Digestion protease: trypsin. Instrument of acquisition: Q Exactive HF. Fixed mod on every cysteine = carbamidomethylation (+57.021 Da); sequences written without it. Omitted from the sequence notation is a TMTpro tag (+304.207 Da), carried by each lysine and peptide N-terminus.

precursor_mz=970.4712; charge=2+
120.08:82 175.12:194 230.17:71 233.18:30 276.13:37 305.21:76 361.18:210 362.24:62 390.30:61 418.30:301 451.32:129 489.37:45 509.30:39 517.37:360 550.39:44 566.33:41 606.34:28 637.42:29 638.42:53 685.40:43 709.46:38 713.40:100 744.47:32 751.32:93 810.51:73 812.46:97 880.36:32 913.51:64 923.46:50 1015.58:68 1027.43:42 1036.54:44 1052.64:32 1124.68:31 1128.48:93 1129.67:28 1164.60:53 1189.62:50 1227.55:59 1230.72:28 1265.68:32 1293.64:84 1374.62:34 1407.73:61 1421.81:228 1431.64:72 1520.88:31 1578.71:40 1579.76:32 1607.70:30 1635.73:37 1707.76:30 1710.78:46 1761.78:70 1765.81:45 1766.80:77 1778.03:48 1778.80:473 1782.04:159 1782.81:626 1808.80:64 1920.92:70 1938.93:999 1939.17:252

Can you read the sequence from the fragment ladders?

Neutral precursor mass: 1938.928 Da, from m/z 970.4712 at charge 2+.

Here is the y series, read from the C-terminus and starting from water plus a proton (19.018):
y1 175.12: +156.10 = R
y ion 361.18: +186.06 = a gap that could be W, or A + D, or E + G
y ion 751.32: +390.14 = a gap, left open
y ion 880.36: +129.04 = E
y ion 1027.43: +147.07 = F
y ion 1128.48: +101.05 = T
y ion 1227.55: +99.07 = V
y ion 1374.62: +147.07 = F
y ion 1431.64: +57.02 = G
y ion 1578.71: +147.07 = F
Gap between the last y ion and the whole peptide (MH+): 361.23 = G with the terminal +304.21

b ions in order from the N-terminus, measured from a proton (1.007):
b1 362.24: +361.23 = G with the terminal +304.21
b2 509.30: +147.06 = F
b3 566.33: +57.03 = G
b4 713.40: +147.07 = F
b5 812.46: +99.06 = V
b6 913.51: +101.05 = T
b8 1189.62: +276.11 = a gap that could be E + F
b ion 1579.76: +390.14 = a gap, left open
b ion 1765.81: +186.05 = a gap that could be A + D, or E + G
What remains between the final b ion and the whole peptide (MH+, less water)? 156.11 = R

From these steps alone: GFGFVTFE<390.14><186.05>R.

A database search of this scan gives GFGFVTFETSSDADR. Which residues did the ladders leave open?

TSSD weighs 390.139, for the gap of 390.14.
AD weighs 186.064, for the gap of 186.05.
The peptide's calculated mass is 1938.928 Da.

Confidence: 0.99
Fragment assignments: 120.08 is immonium F; 175.12 is y1; 305.21 is cleaved tag; 361.18 is y3; 362.24 is b1; 509.30 is b2; 566.33 is b3; 685.40 is a4; 713.40 is b4; 751.32 is y7; 812.46 is b5; 880.36 is y8; 913.51 is b6; 1027.43 is y9; 1128.48 is y10; 1189.62 is b8; 1227.55 is y11; 1374.62 is y12; 1431.64 is y13; 1578.71 is y14; 1579.76 is b12; 1765.81 is b14